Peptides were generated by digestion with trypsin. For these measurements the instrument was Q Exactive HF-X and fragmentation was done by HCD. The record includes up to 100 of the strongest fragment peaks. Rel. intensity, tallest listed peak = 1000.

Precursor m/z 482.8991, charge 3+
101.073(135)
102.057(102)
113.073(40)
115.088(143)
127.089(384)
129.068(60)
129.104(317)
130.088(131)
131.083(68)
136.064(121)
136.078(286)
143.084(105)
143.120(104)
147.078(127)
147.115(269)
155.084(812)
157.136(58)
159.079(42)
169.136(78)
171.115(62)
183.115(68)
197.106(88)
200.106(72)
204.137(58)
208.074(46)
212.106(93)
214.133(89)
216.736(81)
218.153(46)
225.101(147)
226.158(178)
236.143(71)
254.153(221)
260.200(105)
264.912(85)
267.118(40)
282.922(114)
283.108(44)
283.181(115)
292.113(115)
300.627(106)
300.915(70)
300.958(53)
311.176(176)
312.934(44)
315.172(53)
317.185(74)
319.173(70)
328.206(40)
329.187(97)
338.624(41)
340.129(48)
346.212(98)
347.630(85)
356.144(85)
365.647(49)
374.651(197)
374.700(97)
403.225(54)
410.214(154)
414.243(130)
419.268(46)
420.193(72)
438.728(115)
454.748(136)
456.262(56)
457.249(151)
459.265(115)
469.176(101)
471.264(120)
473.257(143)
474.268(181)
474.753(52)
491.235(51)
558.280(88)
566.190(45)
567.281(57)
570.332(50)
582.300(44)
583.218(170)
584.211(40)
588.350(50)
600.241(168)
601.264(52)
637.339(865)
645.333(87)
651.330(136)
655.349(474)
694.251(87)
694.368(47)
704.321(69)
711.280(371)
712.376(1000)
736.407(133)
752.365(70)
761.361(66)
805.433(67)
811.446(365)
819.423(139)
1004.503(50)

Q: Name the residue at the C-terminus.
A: The residue is lysine (K).

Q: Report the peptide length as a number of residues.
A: Residues: 12.

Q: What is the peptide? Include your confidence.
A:
1. SHDENQVYQQAK [99%]

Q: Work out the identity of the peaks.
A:
ion	m/z
immonium Q	101.07
immonium E	102.06
y1-18	129.10
y1-17	130.09
immonium Y	136.08
y1	147.12
a2	197.11
y2	218.15
b2	225.10
b5-18^2+	283.11
b5^2+	292.11
y5^2+	319.17
y3-17	329.19
b3	340.13
y3	346.21
b6-17^2+	347.63
b6^2+	356.14
internal-YQQ	420.19
y4-18	456.26
y4-17	457.25
b4	469.18
y4	474.27
internal-YQQA	491.24
b5-17	566.19
b5	583.22
y5	637.34
b6-17	694.25
b6	711.28
y6	736.41